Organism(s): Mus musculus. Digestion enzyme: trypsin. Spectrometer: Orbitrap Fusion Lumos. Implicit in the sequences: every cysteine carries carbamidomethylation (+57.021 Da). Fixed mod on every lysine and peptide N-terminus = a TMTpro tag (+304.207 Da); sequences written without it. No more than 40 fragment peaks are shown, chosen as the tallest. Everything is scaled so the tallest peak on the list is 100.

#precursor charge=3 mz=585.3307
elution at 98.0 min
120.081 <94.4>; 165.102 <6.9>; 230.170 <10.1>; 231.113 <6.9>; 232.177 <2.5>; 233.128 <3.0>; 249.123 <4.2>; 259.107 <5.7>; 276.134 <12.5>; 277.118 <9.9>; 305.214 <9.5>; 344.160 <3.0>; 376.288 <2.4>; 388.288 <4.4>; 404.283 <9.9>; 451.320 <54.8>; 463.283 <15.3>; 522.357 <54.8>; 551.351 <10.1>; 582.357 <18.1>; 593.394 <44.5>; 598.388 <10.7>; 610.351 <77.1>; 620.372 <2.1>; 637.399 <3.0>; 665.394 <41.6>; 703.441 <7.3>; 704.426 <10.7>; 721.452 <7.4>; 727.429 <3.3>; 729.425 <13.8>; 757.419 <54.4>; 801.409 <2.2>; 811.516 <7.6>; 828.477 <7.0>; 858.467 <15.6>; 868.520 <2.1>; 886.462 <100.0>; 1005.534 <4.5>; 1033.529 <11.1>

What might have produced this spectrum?
1. TGFFEFQAAK: confident

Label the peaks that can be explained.
  120.081 immonium F
  249.123 int. FE-CO
  259.107 int. FE-H2O
  276.134 int. FQ
  277.118 int. FE
  305.214 tag ion
  451.320 y1
  463.283 b2
  522.357 y2
  582.357 a3
  593.394 y3
  610.351 b3
  703.441 y4-H2O
  704.426 y4-NH3
  721.452 y4
  729.425 a4
  757.419 b4
  858.467 a5
  868.520 y5
  886.462 b5
  1005.534 a6
  1033.529 b6

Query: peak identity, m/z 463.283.
The peak at m/z 463.283 is assigned to b2, which represents the first 2 residues (TG), charge 1+.